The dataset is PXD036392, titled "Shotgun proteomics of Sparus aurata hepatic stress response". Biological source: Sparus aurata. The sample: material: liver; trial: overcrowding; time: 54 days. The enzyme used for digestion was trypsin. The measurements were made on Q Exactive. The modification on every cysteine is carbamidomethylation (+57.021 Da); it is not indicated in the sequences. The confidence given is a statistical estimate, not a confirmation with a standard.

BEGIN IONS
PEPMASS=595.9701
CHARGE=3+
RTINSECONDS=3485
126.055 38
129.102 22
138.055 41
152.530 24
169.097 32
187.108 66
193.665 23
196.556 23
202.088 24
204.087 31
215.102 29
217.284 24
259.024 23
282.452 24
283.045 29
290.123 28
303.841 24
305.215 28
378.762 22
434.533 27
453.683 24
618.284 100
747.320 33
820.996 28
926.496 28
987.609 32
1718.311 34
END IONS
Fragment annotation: [(618.284, "y6+"), (747.320, "y7+ +E"), (926.496, "b8+")]
Sequence: KLEQEALNLEGAEEGR
Confidence: low, 60%
Close rivals: nothing close
Precursor neutral mass: 1784.888 Da